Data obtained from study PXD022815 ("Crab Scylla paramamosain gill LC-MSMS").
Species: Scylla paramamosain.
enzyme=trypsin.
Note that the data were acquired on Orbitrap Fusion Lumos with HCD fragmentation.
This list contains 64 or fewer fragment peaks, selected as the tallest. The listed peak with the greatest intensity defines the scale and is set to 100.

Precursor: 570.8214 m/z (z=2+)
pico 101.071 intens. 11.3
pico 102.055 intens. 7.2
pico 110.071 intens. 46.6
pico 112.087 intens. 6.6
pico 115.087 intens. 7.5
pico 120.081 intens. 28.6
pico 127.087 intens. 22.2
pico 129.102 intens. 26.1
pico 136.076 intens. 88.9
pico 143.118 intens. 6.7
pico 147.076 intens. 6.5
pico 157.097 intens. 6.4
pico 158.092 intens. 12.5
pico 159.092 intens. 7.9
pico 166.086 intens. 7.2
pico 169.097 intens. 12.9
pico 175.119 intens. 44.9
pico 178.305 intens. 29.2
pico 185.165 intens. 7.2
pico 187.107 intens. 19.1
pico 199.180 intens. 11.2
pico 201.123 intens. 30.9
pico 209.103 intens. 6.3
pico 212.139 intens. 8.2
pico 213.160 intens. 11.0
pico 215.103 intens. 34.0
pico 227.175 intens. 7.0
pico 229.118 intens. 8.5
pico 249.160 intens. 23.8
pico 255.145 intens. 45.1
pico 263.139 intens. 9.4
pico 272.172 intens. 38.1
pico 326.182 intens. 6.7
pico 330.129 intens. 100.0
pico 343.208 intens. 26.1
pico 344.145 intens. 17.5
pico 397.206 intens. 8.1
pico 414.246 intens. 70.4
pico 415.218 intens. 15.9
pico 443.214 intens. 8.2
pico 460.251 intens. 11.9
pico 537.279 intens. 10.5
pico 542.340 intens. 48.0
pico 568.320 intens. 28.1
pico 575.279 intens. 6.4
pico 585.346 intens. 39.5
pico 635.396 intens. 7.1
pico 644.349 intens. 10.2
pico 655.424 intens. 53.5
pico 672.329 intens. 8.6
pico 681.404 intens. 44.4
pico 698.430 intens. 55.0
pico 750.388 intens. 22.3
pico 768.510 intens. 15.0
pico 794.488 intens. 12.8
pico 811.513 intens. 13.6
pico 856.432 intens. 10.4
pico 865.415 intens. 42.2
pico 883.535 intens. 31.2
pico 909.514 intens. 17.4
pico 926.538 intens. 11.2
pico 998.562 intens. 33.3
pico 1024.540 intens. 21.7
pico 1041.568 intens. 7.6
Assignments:
ion	m/z
imm. R-NH3	112.087
y1-NH3	158.092
int(AP)	169.097
y1	175.119
a2	187.107
int(IL-CO)	199.180
int(DI-CO)	201.123
b2	215.103
int(IL)	227.175
int(DI)	229.118
y2-NH3	255.145
y2	272.172
y3-NH3	326.182
b3	330.129
y3	343.208
int(DDI)	344.145
y4	414.246
a4	415.218
b4	443.214
y5-NH3	568.320
y5	585.346
y6-NH3	681.404
y6	698.430
y7-NH3	794.488
y7	811.513
y8-NH3	909.514
y8	926.538
y9-NH3	1024.540
y9	1041.568
ID: VDDILK[+43.0058]AAPR (confidence 90%)
Elemental formula: C49H85N15O16
Calculated mass: 1139.6299 Da
Intensity explained: 53%
Bonds covered: 9 of 9
Protein: T-complex protein 1 subunit beta (O3P69_019306, A0AAW0SX82)
Position in protein: 505-514
Measured neutral mass: 1139.628 Da
Order taken from the database: none